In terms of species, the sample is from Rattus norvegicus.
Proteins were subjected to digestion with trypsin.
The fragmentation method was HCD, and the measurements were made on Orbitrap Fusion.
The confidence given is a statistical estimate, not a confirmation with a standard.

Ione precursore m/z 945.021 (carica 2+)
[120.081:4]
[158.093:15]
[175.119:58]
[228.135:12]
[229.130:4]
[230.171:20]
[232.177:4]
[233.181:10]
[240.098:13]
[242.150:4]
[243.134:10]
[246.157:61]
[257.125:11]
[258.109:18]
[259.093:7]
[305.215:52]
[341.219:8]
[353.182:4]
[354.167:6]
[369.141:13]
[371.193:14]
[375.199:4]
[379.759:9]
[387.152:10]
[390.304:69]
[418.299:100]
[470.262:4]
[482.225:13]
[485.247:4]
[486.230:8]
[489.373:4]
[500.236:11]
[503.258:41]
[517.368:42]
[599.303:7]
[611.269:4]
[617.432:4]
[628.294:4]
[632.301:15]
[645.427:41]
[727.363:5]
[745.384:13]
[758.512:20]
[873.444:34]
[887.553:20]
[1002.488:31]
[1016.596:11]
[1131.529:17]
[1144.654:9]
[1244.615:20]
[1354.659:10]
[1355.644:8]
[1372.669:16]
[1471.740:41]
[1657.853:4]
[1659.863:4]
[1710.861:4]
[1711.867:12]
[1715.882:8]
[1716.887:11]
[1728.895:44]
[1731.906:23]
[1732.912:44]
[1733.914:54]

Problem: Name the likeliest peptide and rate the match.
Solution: (+304.21)-IVQLEEQIEQEAR (prob. 99%)

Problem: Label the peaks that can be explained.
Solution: [(158.093, "y1-NH3"), (175.119, "y1"), (228.135, "internal VQ"), (229.130, "y2-NH3"), (240.098, "internal EQ-H2O"), (242.150, "internal QL"), (243.134, "internal LE"), (246.157, "y2"), (258.109, "internal EQ"), (259.093, "internal EE"), (305.215, "tag ion"), (341.219, "internal VQL"), (353.182, "internal QLE-H2O"), (369.141, "internal EEQ-H2O"), (371.193, "internal QLE"), (375.199, "y3"), (387.152, "internal EEQ"), (390.304, "a1"), (418.299, "b1"), (470.262, "internal VQLE"), (485.247, "y4-H2O"), (486.230, "y4-NH3"), (489.373, "a2"), (500.236, "internal QLEE"), (503.258, "y4"), (517.368, "b2"), (617.432, "a3"), (632.301, "y5"), (645.427, "b3"), (745.384, "y6"), (758.512, "b4"), (873.444, "y7"), (887.553, "b5"), (1002.488, "y8"), (1016.596, "b6"), (1131.529, "y9"), (1144.654, "b7"), (1244.615, "y10"), (1354.659, "y11-H2O"), (1355.644, "y11-NH3"), (1372.669, "y11"), (1471.740, "y12")]

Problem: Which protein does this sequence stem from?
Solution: Myosin-11 (Fragments) (Myh11, Q63862), residues 1178 to 1190.